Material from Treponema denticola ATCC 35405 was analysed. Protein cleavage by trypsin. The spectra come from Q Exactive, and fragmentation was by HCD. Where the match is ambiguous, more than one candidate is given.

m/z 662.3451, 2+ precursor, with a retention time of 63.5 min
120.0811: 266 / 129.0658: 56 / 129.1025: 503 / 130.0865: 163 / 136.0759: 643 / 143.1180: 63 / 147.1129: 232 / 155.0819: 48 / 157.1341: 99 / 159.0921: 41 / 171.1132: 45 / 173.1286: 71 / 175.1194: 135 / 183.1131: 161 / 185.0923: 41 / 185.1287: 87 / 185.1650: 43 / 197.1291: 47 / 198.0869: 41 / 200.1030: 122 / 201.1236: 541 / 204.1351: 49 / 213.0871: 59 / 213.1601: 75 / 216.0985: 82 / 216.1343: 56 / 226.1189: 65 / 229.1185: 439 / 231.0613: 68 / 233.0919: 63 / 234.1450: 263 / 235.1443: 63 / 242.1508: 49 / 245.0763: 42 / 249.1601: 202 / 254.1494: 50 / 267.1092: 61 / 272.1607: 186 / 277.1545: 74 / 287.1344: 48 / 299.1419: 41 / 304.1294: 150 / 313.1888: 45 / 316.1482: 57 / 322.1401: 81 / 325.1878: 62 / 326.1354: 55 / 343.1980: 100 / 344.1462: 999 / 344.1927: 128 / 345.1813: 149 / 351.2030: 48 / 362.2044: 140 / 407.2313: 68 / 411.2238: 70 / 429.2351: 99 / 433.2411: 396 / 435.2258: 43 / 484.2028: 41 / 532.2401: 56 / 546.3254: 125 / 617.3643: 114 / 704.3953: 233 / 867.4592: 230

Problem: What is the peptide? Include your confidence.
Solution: LDDIYSAIAQSK
Conf.: confident
Also possible: none

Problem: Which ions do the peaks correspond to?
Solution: 147.1129 -> y1; 234.1450 -> y2; 362.2044 -> y3; 433.2411 -> y4; 546.3254 -> y5; 617.3643 -> y6; 704.3953 -> y7; 867.4592 -> y8; 229.1185 -> b2; 344.1462 -> b3; 129.1025 -> y1-18; 130.0865 -> y1-17; 216.1343 -> y2-18; 344.1927 -> y3-18; 345.1813 -> y3-17; 326.1354 -> b3-18; 201.1236 -> a2; 316.1482 -> a3; 157.1341 -> internal AI-28; 185.1287 -> internal AI; 198.0869 -> internal QS-18; 200.1030 -> internal AQ; 216.0985 -> internal QS; 231.0613 -> internal DD; 249.1601 -> internal IY-28; 254.1494 -> internal SAI-18; 272.1607 -> internal SAI; 277.1545 -> internal IY; 287.1344 -> internal AQS; 304.1294 -> internal YSA-18; 313.1888 -> internal IAQ; 322.1401 -> internal YSA; 343.1980 -> internal SAIA; 435.2258 -> internal IYSA; 136.0759 -> imm. Y

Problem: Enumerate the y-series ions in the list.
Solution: y1, y2, y3, y4, y5, y6, y7 and y8.

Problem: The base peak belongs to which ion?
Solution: m/z 344.1462 is assigned as b3, that is, the first 3 residues (LDD), charge 1+.

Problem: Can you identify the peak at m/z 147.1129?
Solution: At m/z 147.1129 the ion is y1, which denotes the last residue (K), charge 1+.

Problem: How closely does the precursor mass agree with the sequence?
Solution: The calculated value is m/z 662.3432, and the resulting error is +2.9 ppm.